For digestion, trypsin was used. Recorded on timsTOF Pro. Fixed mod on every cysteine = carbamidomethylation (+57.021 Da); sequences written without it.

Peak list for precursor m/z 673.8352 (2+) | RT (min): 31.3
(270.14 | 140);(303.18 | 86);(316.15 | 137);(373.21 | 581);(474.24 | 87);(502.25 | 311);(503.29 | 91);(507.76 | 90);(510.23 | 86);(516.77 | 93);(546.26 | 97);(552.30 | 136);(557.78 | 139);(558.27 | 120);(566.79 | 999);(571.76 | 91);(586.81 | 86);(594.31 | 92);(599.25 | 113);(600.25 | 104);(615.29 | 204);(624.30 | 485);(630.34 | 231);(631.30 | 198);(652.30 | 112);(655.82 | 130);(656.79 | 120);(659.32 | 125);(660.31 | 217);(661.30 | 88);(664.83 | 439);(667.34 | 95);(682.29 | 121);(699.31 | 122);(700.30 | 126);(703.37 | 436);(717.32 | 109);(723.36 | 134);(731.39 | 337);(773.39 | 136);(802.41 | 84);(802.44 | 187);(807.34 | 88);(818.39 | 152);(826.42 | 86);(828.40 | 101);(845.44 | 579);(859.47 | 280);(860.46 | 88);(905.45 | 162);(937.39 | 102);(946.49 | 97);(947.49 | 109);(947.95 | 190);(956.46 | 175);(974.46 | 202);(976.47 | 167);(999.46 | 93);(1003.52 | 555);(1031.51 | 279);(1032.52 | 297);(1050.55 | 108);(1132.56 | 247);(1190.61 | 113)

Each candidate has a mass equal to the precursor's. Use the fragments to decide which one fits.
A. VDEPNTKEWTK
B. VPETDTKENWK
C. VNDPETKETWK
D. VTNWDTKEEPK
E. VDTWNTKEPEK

Final answer: E, VDTWNTKEPEK. Looking at matched b and y ions, we get 5 for A, 1 for B, 1 for C, 8 for D and 12 for E.

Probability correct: 99%
Peak identities: 373.21 -> y3 | 502.25 -> y4 | 630.34 -> y5 | 731.39 -> y6 | 845.44 -> y7 | 1031.51 -> y8 | 1132.56 -> y9 | 566.79 -> y9++ | 624.30 -> y10++ | 316.15 -> b3 | 717.32 -> b6 | 974.46 -> b8 | 507.76 -> y8-NH3++ | 557.78 -> y9-H2O++ | 558.27 -> y9-NH3++ | 615.29 -> y10-H2O++ | 599.25 -> b5-NH3 | 699.31 -> b6-H2O | 700.30 -> b6-NH3 | 828.40 -> b7-NH3 | 956.46 -> b8-H2O | 664.83 -> precursor-H2O++ | 1032.52 -> y8 isotope